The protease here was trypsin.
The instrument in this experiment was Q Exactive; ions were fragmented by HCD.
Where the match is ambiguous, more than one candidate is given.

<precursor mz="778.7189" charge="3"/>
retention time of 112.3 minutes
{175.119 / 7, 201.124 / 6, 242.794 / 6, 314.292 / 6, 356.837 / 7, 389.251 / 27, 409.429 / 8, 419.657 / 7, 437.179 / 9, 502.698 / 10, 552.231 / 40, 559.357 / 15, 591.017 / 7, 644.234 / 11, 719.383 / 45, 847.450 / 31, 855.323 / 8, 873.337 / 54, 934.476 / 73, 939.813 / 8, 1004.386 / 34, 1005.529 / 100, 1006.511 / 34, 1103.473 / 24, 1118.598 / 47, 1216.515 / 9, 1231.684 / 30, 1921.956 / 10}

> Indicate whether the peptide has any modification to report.
Yes, record carbamidomethylation on C2 and carbamidomethylation on C15.

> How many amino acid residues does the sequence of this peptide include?
A total of 20 residues.

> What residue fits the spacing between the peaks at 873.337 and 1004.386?
With a residue mass of 131.040, methionine (M) matches the gap of 131.049.

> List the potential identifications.
QC[Carbamidomethyl]PEETQMVLLASQC[Carbamidomethyl]GLTLR
Confidence in the match: secure
Not ruled out: -

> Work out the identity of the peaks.
y1 175.119 | y3 389.251 | y5 559.357 | b5 644.234 | y6 719.383 | y7 847.450 | b7-H2O 855.323 | b7 873.337 | y8 934.476 | b8 1004.386 | y9 1005.529 | y10 1118.598 | y11 1231.684

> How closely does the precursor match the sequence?
The calculated m/z is 778.7132, so the error is +7.3 ppm.

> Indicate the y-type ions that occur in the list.
y1, y3, y5, y6, y7, y8, y9, y10 and y11.

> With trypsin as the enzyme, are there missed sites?
None were missed.

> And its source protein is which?
Ceramide synthase 4 (Cers4, Q9D6J1), residues 93 to 112.